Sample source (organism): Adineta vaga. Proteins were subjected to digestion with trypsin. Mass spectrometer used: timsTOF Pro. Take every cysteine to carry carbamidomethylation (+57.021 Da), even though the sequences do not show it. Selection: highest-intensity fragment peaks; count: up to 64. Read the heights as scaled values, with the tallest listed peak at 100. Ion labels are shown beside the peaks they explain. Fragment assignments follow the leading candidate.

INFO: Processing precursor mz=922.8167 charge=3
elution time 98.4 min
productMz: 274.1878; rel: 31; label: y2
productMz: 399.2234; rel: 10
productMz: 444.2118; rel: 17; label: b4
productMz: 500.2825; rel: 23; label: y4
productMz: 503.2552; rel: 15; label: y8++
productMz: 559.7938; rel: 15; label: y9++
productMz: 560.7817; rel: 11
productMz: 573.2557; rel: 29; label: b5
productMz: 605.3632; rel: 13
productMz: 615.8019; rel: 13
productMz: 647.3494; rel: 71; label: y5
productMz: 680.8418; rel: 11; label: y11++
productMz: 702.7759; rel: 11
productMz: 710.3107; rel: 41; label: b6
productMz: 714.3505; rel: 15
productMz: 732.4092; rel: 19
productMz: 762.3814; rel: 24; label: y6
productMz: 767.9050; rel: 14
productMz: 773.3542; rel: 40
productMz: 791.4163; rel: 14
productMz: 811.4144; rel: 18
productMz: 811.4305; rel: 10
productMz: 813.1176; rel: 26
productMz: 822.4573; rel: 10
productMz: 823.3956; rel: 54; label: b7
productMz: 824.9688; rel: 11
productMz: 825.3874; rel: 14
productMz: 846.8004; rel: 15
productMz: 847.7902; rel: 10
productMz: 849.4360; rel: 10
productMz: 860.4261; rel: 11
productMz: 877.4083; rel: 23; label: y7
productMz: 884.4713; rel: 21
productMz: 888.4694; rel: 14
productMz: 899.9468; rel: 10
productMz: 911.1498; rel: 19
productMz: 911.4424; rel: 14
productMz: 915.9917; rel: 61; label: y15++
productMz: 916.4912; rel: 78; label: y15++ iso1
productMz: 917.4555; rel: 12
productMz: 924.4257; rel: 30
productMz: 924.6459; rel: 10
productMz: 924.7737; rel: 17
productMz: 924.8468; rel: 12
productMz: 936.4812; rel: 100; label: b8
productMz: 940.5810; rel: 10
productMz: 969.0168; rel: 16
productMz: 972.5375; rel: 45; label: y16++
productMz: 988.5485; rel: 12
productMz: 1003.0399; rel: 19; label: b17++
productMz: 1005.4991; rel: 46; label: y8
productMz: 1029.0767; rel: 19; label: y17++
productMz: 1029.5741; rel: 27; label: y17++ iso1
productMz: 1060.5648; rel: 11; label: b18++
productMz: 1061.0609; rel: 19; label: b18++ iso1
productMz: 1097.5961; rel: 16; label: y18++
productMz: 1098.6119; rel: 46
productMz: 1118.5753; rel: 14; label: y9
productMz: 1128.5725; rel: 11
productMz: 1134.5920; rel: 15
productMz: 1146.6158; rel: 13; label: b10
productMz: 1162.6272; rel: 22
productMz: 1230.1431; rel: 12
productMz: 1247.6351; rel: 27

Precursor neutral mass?
The calculation (m/z − 1.00728) × 3 returns 2765.428 Da.

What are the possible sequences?
DNTLEHLLPLFLNQLKDDFPEVR - 0.99

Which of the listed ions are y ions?
y2, y4, y5, y6, y7, y8, y9, y11, y15, y16, y17 and y18.

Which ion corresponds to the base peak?
The peak at m/z 936.4812 comes from b8, that is, the first 8 residues (DNTLEHLL), charge 1+.